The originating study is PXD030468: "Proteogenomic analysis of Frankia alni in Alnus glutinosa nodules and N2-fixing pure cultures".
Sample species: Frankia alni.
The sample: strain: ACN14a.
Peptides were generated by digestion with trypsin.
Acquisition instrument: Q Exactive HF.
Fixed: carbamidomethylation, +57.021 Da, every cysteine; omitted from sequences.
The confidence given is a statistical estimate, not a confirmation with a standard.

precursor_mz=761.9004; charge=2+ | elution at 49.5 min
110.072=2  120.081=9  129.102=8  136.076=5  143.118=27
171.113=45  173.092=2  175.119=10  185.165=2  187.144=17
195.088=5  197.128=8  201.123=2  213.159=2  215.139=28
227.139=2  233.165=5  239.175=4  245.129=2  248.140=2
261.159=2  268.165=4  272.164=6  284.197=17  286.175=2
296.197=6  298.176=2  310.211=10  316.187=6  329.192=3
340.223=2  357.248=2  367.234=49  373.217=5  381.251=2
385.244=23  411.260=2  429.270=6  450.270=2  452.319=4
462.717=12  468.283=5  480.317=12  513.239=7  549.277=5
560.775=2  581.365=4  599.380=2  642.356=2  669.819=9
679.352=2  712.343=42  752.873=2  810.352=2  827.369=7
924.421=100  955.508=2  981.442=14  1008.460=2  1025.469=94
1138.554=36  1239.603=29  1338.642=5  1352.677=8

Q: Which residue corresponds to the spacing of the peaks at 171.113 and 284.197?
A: The gap amounts to 113.084; the matching residue is leucine or isoleucine (L/I) at residue mass 113.084.

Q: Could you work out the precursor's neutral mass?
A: 1521.786 Da. Working: subtract the proton mass 1.00728 from the m/z, then multiply by 2.

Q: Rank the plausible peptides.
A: AVLTITPDYGYGPR
P(correct): 0.99

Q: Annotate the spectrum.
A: 136.076 [imm(Y)] | 143.118 [a2] | 171.113 [b2] | 175.119 [y1] | 185.165 [int(VL-CO)] | 187.144 [int(LT-CO)] | 197.128 [int(LT-H2O)] | 213.159 [int(VL)] | 215.139 [int(LT)] | 284.197 [b3] | 298.176 [int(TIT-H2O)] | 316.187 [int(TIT)] | 329.192 [y3] | 357.248 [a4] | 367.234 [b4-H2O] | 385.244 [b4] | 429.270 [int(LTIT)] | 462.717 [y8²⁺] | 480.317 [b5-H2O] | 513.239 [y9²⁺] | 549.277 [y5] | 560.775 [y10-H2O²⁺] | 581.365 [b6-H2O] | 599.380 [b6] | 712.343 [y6] | 827.369 [y7] | 924.421 [y8] | 1025.469 [y9] | 1138.554 [y10] | 1239.603 [y11] | 1352.677 [y12]

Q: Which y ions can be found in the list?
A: y1, y3, y5, y6, y7, y8, y9, y10, y11 and y12.

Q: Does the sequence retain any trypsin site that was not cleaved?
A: No.

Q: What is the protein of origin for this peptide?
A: Peptidyl-prolyl cis-trans isomerase (fklB, Q0RKE4), residues 74 to 87.

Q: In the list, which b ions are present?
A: b2, b3, b4 and b6.